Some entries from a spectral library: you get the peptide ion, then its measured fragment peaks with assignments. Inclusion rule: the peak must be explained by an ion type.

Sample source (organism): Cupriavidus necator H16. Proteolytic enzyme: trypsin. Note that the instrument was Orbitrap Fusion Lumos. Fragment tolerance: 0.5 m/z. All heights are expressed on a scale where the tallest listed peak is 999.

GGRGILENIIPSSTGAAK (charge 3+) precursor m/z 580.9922
1023.40 56 <b10>
910.34 336 <b9>
831.30 99 <y9>
798.27 223 <b17^2>
797.28 195 <b8>
719.26 332 <y8 13C>
718.29 999 <y8>
700.15 58 <y8-18>
683.21 161 <b7>
621.21 59 <y7>
560.98 81 <b11^2>
534.07 87 <y6>
455.76 219 <b9^2>
399.12 63 <b8^2>
359.60 149 <y8^2>
346.10 67 <y4>
327.89 95 <b4>
310.01 133 <b4-18>
Chance of being right: 0.99

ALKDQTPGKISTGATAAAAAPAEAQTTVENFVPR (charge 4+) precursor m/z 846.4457
1190.53 298 <y10>
1096.79 377 <b24^2>
1063.45 405 <y9 13C>
1062.50 527 <y9>
961.89 270 <b21^2>
961.46 486 <y8>
952.41 275 <b21-18^2>
912.88 527 <b20^2>
860.57 280 <y7>
806.20 369 <b17^2>
797.49 506 <b17-18^2>
771.06 374 <b16^2>
761.28 706 <y6>
695.71 296 <y12^2>
632.42 279 <y5>
371.12 448 <y3>
272.11 999 <y2>
175.10 450 <y1>
Chance of being right: 0.99